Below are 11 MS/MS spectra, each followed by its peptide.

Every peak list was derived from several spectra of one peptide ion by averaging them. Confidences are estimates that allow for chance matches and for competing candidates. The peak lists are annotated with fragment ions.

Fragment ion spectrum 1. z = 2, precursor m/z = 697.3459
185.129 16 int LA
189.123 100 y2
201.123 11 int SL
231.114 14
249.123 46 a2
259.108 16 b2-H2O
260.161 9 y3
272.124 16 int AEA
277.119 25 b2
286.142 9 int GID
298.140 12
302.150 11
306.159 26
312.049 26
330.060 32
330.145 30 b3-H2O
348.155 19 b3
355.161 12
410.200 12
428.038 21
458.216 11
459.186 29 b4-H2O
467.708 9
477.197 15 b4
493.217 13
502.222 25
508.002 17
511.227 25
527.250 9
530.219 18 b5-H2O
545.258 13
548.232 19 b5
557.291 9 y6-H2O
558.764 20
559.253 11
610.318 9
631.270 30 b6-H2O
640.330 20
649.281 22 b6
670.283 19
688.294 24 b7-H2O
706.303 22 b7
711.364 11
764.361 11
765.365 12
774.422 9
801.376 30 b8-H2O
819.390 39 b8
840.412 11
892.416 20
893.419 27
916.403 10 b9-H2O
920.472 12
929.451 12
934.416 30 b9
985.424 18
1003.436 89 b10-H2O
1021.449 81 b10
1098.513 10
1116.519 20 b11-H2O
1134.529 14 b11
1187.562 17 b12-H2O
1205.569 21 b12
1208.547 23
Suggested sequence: EFAEATGIDSLAVA [99%]
Source protein: D-tagatose-1,6-bisphosphate aldolase subunit GatY (gatY, P0C8J6)

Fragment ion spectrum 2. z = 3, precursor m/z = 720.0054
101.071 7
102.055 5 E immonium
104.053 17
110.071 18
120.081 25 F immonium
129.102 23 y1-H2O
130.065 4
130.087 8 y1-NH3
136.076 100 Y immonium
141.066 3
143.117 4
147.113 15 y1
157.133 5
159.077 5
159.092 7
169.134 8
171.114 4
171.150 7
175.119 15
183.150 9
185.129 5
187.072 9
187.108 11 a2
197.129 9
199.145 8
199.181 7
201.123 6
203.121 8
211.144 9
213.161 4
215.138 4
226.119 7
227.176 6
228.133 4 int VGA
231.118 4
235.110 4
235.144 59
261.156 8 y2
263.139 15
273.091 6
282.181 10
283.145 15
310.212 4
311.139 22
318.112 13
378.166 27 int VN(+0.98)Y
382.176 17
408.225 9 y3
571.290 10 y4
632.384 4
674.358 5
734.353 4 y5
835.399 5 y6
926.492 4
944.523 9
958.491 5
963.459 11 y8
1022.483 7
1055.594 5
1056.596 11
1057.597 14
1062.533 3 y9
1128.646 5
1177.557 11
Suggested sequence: DVDLVN(+0.98)YFEVGATYYFNK [90%]
Source protein: Outer membrane porin F (ompF, P02931)

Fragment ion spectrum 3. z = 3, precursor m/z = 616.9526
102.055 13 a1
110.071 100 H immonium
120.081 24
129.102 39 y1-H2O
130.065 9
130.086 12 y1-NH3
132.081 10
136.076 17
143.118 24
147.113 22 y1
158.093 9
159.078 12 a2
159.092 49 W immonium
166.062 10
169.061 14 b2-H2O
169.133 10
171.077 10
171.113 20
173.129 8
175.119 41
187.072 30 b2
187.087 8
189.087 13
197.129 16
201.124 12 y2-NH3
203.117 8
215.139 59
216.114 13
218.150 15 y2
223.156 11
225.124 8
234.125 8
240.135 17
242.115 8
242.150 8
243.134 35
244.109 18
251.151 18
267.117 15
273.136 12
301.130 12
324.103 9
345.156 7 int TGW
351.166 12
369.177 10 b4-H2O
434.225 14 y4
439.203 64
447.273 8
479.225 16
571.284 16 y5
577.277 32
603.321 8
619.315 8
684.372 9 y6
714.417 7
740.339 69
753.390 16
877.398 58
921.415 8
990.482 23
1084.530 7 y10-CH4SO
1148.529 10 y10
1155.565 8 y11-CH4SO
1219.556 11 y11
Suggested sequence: EGVTGWADTTM(+15.99)LHSEAK [99%]
Source protein: Bifunctional polyhydroxybutyrate synthase / ABC transporter periplasmic binding protein (ydcS, P76108)

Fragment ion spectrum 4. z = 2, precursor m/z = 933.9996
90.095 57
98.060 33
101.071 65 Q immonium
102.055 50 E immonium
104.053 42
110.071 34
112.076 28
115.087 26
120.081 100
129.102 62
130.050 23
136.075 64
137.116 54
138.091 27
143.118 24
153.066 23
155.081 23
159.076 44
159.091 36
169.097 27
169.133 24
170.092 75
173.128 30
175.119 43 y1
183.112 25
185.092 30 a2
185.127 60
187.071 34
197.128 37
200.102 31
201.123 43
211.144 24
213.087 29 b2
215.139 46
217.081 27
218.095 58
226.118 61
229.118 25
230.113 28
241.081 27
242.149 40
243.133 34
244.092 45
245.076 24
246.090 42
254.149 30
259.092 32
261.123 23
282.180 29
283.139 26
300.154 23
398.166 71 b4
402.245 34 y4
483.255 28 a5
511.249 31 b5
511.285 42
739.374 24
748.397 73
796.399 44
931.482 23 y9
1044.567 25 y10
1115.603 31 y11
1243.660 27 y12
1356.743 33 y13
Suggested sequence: DPQGIIQAIEVTAEGIGR [99%]
Source protein: Alkyl hydroperoxide reductase C (ahpC, P0AE08)

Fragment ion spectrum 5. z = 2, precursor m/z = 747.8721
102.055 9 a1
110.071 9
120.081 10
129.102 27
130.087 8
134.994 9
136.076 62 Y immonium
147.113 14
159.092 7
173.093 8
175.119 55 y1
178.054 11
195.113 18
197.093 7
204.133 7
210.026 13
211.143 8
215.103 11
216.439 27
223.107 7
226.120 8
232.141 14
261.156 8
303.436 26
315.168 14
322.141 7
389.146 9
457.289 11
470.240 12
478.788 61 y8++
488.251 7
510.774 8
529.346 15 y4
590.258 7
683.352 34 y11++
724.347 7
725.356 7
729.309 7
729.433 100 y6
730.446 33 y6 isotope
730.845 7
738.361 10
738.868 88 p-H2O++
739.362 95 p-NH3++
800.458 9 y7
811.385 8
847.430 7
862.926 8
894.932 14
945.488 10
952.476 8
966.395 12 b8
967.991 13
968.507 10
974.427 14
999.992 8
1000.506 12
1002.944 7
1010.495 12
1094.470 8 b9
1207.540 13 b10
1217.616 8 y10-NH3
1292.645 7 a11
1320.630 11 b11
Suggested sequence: EMYDRAAEQLIR [99%]
Source protein: LPS-assembly lipoprotein LptE (lptE, P0ADC1)

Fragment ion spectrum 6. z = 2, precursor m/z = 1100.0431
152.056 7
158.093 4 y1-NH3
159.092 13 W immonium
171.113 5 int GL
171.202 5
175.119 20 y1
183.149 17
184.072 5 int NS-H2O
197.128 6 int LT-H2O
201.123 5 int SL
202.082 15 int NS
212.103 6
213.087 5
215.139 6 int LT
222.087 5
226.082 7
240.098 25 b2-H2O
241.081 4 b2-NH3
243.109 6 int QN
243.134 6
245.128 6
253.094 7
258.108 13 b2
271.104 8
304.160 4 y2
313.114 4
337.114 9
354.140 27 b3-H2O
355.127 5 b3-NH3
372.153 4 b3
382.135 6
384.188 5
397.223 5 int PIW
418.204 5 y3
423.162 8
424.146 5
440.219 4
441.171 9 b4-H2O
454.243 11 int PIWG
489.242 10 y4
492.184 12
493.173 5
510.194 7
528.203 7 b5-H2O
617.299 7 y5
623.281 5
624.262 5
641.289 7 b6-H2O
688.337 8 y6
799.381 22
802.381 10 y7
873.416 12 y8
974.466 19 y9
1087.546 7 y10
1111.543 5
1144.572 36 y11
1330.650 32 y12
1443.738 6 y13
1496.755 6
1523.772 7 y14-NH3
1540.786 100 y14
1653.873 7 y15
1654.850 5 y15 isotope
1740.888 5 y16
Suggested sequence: EQNSSLPIWGLTANAQANER [99%]
Source protein: Sensor protein EvgS (evgS, P30855)

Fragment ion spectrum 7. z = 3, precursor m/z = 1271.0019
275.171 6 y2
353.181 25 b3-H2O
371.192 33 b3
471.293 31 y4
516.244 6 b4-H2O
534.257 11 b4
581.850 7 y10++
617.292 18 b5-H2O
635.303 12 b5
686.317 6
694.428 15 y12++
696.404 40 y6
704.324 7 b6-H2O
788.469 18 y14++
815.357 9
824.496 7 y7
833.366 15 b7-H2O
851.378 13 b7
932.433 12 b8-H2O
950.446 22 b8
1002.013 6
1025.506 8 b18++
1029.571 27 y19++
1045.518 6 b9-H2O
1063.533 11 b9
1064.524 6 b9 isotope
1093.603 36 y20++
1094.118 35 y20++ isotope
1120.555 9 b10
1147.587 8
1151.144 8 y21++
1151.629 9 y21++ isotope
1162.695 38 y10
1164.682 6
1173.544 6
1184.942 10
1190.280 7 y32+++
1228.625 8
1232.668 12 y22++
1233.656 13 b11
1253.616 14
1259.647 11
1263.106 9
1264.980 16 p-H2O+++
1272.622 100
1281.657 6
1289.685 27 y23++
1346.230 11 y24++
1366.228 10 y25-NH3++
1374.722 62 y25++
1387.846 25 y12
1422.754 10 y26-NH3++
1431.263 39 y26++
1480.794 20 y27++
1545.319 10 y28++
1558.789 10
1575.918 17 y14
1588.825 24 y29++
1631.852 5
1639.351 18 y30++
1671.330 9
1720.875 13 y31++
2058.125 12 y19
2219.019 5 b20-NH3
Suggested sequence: ELQYTSEVLGLNYDKPQAADSTPKPQLKPQPVQK [99%]
Source protein: Malate:quinone oxidoreductase (mqo, P33940)

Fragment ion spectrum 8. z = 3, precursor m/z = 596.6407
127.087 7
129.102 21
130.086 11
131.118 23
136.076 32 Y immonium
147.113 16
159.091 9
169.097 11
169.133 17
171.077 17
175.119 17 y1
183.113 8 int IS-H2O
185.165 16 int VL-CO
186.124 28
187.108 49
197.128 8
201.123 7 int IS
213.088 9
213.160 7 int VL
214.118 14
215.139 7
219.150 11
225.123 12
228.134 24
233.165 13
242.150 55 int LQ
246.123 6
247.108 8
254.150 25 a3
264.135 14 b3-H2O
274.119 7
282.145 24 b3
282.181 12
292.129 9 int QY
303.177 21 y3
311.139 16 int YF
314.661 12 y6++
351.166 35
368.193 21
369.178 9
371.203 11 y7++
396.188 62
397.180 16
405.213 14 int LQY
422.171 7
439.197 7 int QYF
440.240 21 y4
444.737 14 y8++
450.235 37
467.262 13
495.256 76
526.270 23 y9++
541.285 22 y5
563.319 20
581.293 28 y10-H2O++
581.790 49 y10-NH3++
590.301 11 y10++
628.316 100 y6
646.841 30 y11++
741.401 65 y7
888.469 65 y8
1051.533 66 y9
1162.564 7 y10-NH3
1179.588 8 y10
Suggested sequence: E(-18.01)GLN(+0.98)VLQYFISTHGAR [99%]
Source protein: DNA-directed RNA polymerase subunit beta' (rpoC, P0A8T7)

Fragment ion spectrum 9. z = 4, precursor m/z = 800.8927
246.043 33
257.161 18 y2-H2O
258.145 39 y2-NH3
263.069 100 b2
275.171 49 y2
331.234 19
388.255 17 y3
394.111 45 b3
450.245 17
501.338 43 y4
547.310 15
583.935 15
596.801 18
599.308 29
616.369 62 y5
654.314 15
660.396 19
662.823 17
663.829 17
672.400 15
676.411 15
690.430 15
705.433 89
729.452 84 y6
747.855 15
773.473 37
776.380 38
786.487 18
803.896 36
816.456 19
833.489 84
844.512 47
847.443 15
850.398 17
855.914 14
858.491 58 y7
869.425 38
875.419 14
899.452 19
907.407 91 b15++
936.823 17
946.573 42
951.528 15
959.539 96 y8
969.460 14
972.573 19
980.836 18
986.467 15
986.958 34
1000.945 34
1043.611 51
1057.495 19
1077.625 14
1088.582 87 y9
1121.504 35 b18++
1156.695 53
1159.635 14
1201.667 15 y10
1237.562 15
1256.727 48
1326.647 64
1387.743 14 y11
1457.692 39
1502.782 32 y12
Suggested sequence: DM(+15.99)MIEILRDEEGHIDWLETELDLIQK [95%]
Source protein: Bacterioferritin (bfr, P0ABD3)

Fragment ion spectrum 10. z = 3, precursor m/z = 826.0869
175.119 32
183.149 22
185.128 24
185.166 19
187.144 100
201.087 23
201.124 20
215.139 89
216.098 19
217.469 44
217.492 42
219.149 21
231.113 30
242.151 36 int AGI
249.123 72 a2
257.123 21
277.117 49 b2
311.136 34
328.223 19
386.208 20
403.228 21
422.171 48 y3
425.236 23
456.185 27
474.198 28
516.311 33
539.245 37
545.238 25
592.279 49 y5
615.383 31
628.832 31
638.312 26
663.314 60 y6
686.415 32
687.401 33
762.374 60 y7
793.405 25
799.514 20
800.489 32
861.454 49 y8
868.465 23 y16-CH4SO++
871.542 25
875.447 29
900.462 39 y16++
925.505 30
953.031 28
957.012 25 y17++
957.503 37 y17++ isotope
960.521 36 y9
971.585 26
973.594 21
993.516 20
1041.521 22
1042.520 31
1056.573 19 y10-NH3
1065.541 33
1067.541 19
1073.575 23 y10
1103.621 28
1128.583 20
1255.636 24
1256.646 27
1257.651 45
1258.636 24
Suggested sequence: EFN(+0.98)TAIIM(+15.99)ITHDLVVVAGIC(+57.02)DK [90%]
Source protein: Oligopeptide transport ATP-binding protein OppD (oppD, P76027)

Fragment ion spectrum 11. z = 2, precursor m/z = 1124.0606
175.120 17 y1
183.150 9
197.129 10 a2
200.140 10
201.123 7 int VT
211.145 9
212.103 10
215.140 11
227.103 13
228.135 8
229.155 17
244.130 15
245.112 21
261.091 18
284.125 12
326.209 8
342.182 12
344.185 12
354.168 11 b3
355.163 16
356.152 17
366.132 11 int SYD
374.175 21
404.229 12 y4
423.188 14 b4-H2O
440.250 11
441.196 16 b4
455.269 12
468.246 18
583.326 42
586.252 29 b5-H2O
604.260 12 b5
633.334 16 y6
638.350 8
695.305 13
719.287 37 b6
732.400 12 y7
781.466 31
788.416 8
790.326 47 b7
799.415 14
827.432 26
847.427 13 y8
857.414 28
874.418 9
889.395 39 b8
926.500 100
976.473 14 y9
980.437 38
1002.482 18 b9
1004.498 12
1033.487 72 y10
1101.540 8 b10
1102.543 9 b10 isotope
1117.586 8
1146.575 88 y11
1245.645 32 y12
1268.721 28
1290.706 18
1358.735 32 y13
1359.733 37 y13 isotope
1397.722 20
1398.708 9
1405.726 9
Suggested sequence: E(-18.01)IESYDAVLVLGEDVTQTGAR [99%]
Source protein: NADH-quinone oxidoreductase subunit G (nuoG, P33602)

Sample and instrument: Origin (species): Escherichia coli. For these spectra the fragmentation method was HCD.